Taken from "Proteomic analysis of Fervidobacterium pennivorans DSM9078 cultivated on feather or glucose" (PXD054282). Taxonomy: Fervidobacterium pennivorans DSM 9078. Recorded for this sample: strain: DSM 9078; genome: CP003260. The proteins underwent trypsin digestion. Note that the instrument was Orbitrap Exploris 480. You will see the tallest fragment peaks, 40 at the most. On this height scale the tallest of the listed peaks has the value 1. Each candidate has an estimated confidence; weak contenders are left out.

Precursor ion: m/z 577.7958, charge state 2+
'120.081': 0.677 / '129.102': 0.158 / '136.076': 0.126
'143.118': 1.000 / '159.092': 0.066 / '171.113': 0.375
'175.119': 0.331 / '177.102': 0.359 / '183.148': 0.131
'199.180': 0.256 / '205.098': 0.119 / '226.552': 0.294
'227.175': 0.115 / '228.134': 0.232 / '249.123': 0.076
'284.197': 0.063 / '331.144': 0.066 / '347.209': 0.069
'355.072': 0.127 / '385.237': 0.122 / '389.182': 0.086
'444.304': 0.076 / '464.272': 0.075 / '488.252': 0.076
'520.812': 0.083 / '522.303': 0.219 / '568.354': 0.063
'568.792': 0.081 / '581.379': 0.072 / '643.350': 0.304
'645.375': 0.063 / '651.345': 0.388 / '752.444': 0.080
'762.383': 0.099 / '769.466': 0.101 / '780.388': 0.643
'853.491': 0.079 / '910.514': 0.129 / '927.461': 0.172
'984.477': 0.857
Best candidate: GLGFEESFLR
Assignment confidence: 99%
Could also be: none found
Modifications: none | Calculated mass: 1153.5768 Da | Mass error: +0.2 ppm | Share of listed intensity explained: 65% | Organism: Fervidobacterium pennivorans
Labelled peaks:
143.12	a2
984.48	y8
120.08	immonium F
780.39	y6
651.35	y5
171.11	b2
177.10	int. GF-CO
175.12	y1
228.13	b3
522.30	y4
927.46	y7
205.10	int. GF
762.38	y6-H2O
568.79	prec-H2O^2